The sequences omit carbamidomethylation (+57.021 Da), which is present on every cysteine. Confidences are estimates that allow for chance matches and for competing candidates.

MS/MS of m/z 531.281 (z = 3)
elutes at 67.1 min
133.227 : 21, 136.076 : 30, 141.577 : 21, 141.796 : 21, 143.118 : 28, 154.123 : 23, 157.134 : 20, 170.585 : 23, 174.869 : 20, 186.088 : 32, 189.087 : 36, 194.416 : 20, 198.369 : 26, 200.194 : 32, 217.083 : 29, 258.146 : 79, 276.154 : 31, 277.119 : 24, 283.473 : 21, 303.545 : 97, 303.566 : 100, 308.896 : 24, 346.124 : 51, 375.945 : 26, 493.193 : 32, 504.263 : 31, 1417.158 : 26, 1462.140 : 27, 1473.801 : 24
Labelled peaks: [(276.15, "y2"), (504.26, "y4"), (217.08, "b2"), (346.12, "b3"), (493.19, "b4"), (258.15, "y2-H2O"), (189.09, "a2")]
Peptide matches: {"SEEFLIAGQLLDEK": "probable, 90%"}
Mods: none; Formula: C71H114N16O25; Share of listed intensity explained: 30%; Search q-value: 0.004; Protein: Metalloproteinase inhibitor 1 (TIMP1, O02722); Residues: 103-116; Precursor neutral mass: 1590.821 Da; Residues whose order the peaks leave open: S1-E2, L5-L10, L11-D12, E13-K14

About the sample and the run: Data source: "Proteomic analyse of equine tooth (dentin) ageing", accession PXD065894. The material is from Equus caballus. The sample: material: dentin. Protease used: trypsin. MS instrument: Q Exactive HF.